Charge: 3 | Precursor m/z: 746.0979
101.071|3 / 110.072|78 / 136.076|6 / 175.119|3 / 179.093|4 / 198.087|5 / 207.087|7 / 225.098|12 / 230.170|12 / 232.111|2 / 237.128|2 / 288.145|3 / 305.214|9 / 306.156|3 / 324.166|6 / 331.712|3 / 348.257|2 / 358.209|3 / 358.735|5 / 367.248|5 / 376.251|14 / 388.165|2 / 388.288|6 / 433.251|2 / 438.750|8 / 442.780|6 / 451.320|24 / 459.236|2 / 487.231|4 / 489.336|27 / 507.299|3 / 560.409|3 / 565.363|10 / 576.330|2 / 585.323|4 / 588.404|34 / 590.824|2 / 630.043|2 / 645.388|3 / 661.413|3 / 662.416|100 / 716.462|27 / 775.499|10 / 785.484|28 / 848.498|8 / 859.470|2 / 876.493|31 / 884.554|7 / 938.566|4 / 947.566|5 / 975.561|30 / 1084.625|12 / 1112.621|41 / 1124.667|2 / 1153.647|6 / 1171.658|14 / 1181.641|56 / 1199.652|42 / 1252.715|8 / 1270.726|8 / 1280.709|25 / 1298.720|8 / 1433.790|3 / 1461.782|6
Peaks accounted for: y1 +K(tmtpro) = 451.32 | y2 +N = 565.36 | y3 +P = 662.42 | y3^2 = 331.71 | y4 +I = 775.50 | y5 +Y = 938.57 | y7 +SV = 1124.67 | b1 +(tmtpro)-A = 376.25 | b2 +L = 489.34 | b3 +V = 588.40 | b4 +Q = 716.46 | b5 +C(cam) = 876.49 | b6 +V = 975.56 | b7 +H = 1112.62 | b8 +S = 1199.65 | b9 +V = 1298.72 | b10 +Y = 1461.78 | y3-17 = 645.39 | b5-17 = 859.47 | b8-18 = 1181.64 | b9-18 = 1280.71 | a1 = 348.26 | a3 = 560.41 | a5 = 848.50 | a6 = 947.57 | a7 = 1084.63 | a8 = 1171.66 | a9 = 1270.73 | a10 = 1433.79 | int. HS-18 = 207.09 | int. HS = 225.10 | int. VHS-18 = 306.16 | int. VHS = 324.17 | int. VQC(cam) = 388.17 | int. VQC(cam)V = 487.23 | imm(Q) = 101.07 | imm(H) = 110.07 | imm(Y) = 136.08 | tag ion = 305.21
Best match: (tmtpro)-ALVQC(cam)VHSVYIPNK(tmtpro) [99%]
PTMs: a TMTpro tag on the N-terminus, carbamidomethylation on C5 and a TMTpro tag on K14
Elemental formula: C89[13C]14H168N22[15N]4O26S
Error: +1.1 ppm
Matched intensity: 83%
Bonds covered: 13 of 13
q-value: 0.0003
Source protein: Spermatogenesis-associated protein 20 (SPATA20, Q8TB22)
Location: 717-730
Species: Homo sapiens
Order not fixed by the main ion series: none

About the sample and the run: Material from Homo sapiens was analysed. The study profiled the effects of 46 drugs and 8 tool compounds with different levels of liver-injury concern on the secretome of HepaRG hepatocyte-like cells, using TMT-based proteomics. Intracellular thermal proteome profiling was used to link dysregulated mechanisms to extracellular markers. Sample conditions: strain: HepaRG. Proteolysis was carried out with trypsin.